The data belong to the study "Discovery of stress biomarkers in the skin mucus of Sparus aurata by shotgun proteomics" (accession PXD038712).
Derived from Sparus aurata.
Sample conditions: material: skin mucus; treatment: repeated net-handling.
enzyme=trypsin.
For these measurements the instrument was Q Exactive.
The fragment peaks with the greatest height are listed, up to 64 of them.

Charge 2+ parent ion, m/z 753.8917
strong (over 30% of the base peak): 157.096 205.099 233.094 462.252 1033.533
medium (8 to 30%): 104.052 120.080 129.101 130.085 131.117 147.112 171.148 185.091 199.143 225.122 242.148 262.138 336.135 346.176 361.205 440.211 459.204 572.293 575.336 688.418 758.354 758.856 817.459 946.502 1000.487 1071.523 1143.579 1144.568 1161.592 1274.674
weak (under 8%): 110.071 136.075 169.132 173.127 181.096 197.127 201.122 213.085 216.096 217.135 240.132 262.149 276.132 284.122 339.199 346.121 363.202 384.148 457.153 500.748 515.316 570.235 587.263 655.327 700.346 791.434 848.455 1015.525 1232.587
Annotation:
a2: 205.099
b2: 233.094
y9: 1033.533
y4: 462.252
int(LQ): 242.148
imm. M: 104.052
y10: 1161.592
y11: 1274.674
y2: 262.138
y5: 575.336
y10-17: 1144.568
y1: 147.112
y7: 817.459
b3: 346.176
y1-18: 129.101
y6: 688.418
y10-18^2+: 572.293
y8: 946.502
y3: 361.205
y1-17: 130.085
int(SEEL): 459.204
y10-18: 1143.579
int(TV): 201.122
int(QS): 216.096
int(SEE): 346.121
int(TV-28): 173.127
y9-18: 1015.525
Top hit: TMLQSEELLTVDK 99%
Modifications: none | Formula: C64H111N15O24S | Monoisotopic mass: 1505.7647 Da | Bonds covered: 11 of 12 | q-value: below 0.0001 | Source protein: Envoplakin-like (LOC115575925, A0A671U1W8) | Protein's organism: Sparus aurata | Neutral mass: 1505.769 Da